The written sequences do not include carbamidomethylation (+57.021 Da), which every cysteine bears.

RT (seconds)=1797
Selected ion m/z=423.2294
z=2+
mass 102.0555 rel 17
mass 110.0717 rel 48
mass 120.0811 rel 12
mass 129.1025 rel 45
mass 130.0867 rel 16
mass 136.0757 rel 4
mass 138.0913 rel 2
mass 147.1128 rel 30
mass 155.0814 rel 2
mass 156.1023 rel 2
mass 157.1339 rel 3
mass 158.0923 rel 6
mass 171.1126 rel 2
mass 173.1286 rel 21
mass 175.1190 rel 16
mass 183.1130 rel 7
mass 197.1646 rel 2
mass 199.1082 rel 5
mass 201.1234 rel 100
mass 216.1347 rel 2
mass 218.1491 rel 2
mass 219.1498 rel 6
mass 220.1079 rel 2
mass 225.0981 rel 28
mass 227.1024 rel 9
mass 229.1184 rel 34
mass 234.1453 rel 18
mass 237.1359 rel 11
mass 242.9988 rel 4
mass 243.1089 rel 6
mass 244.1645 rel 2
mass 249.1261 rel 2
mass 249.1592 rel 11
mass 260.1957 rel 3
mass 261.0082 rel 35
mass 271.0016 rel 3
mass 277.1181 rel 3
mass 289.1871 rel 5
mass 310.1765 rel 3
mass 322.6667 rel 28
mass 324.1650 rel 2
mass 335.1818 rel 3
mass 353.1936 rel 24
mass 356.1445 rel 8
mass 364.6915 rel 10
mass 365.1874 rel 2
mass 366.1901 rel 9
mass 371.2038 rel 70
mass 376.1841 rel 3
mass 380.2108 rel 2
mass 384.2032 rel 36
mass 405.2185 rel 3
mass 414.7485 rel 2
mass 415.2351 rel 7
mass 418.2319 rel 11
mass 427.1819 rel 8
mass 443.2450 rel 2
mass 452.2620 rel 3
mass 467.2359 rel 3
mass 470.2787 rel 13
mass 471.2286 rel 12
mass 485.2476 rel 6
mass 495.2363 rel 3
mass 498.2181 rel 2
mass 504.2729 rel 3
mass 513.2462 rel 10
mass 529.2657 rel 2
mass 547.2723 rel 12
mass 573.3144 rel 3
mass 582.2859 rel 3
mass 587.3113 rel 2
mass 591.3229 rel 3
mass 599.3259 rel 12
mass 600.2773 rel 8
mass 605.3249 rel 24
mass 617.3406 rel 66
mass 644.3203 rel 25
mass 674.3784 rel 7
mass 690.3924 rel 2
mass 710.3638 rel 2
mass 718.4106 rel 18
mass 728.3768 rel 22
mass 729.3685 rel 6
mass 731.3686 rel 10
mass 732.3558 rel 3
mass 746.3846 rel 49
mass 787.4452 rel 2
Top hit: VEFVHSK
Match probability: 0.99
Molecular formula: C39H60N10O11 | Monoisotopic mass: 844.4443 Da | Precursor mass error: -0.1 ppm | Residues whose order the peaks leave open: none
Peak labels: 147.1128 = y(1); 234.1453 = y(2); 371.2038 = y(3); 617.3406 = y(5); 746.3846 = y(6); 229.1184 = b(2); 376.1841 = b(3); 129.1025 = y(1)-H2O; 130.0867 = y(1)-NH3; 216.1347 = y(2)-H2O; 353.1936 = y(3)-H2O; 452.2620 = y(4)-H2O; 599.3259 = y(5)-H2O; 728.3768 = y(6)-H2O; 364.6915 = y(6)-H2O++; 201.1234 = a(2); 225.0981 = internal-HS; 237.1359 = internal-VH; 277.1181 = internal-EF; 324.1650 = internal-VHS; 384.2032 = internal-FVH; 513.2462 = internal-EFVH; 102.0555 = immonium E; 110.0717 = immonium H; 120.0811 = immonium F

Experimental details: Digestion protease: trypsin. Spectra were acquired on Q Exactive.